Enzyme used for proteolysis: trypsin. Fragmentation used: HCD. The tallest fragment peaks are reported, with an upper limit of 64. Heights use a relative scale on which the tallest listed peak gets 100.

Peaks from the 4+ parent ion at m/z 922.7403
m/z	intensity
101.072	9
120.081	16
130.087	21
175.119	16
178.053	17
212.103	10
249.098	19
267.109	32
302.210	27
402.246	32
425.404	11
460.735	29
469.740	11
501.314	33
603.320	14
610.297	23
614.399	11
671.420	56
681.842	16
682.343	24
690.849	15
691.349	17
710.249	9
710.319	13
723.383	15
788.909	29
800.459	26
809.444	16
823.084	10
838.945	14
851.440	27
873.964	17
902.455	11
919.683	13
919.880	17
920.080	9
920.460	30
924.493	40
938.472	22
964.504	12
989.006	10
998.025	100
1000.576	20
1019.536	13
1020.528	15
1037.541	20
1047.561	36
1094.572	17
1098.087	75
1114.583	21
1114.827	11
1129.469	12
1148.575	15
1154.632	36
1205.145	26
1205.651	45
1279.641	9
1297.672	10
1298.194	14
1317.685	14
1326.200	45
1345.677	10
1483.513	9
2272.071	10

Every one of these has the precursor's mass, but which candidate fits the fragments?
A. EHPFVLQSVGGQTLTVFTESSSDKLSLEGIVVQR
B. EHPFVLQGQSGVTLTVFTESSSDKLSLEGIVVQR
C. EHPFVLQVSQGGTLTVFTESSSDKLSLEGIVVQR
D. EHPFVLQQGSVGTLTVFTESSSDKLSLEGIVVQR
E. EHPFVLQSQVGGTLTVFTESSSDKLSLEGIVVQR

Answer: A
Counting the matched b and y ions gives 26 for A, 21 for B, 23 for C, 21 for D and 23 for E.

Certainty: 99%
Fragment ions: 101.07 [immonium Q], 120.08 [immonium F], 175.12 [y1], 249.10 [b2-H2O], 267.11 [b2], 402.25 [y3], 460.74 [b8-H2O++], 469.74 [b8++], 501.31 [y4], 610.30 [b5], 614.40 [y5], 671.42 [y6], 681.84 [b13-H2O++], 682.34 [b13-H2O++ M+1], 690.85 [b13++], 691.35 [b13++ M+1], 723.38 [b6], 788.91 [b15-H2O++], 800.46 [y7], 809.44 [y15++], 851.44 [b7], 873.96 [y16++], 920.46 [b8-H2O], 924.49 [y17++], 938.47 [b8], 998.03 [y18++], 1000.58 [y9], 1019.54 [b9-H2O], 1037.54 [b9], 1047.56 [y19++], 1094.57 [b10], 1098.09 [y20++], 1154.63 [y21++], 1205.15 [y22++], 1205.65 [y22++ M+1], 1279.64 [b12], 1317.69 [y25-NH3++], 1326.20 [y25++]